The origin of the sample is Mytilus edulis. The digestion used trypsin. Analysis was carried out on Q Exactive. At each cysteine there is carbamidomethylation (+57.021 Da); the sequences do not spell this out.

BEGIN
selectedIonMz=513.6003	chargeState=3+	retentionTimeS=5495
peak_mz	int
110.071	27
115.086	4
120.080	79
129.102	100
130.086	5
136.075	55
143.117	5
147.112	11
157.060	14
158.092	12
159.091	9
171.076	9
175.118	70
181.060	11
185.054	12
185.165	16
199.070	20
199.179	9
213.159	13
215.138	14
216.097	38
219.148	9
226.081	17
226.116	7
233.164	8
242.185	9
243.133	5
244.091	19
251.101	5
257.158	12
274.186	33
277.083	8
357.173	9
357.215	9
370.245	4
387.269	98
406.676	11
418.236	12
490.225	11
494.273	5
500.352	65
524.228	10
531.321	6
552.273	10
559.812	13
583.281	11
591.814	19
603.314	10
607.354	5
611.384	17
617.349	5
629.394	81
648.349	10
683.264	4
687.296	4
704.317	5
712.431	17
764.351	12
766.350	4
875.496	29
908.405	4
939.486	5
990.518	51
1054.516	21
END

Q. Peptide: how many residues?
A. 12 residues.

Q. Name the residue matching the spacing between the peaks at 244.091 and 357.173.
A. Difference 113.082, in line with leucine or isoleucine (L/I) (residue mass 113.084).

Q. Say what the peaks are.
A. y1 at 175.118; y2 at 274.186; y3 at 387.269; y4 at 500.352; y5 at 629.394; y7 at 939.486; y8 at 1054.516; y9++ at 591.814; y10++ at 648.349; b2 at 244.091; b3 at 357.173; y1-NH3 at 158.092; y2-NH3 at 257.158; y3-NH3 at 370.245; y5-H2O at 611.384; y6-CH4SO at 712.431; y7-CH4SO at 875.496; y8-CH4SO at 990.518; y9-CH4SO++ at 559.812; b2-H2O at 226.081; a2 at 216.097; internal LV-CO at 185.165; internal LV at 213.159; internal EL-CO at 215.138; internal LK at 242.185; internal EL at 243.133; internal M(ox)E at 277.083; imm Y at 136.075

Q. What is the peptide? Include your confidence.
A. NELKDYM(ox)ELLVR
Confidence: confident, 99%

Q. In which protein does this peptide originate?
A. Fe-S oxidoreductase (MEDL_30065, A0A8S3SE58), residues 272 to 283.

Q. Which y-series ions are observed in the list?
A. y1, y2, y3, y4, y5, y7, y8, y9 and y10.

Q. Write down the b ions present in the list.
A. b2 and b3.

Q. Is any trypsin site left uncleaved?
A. No cut occurred after K4, so the count is 1.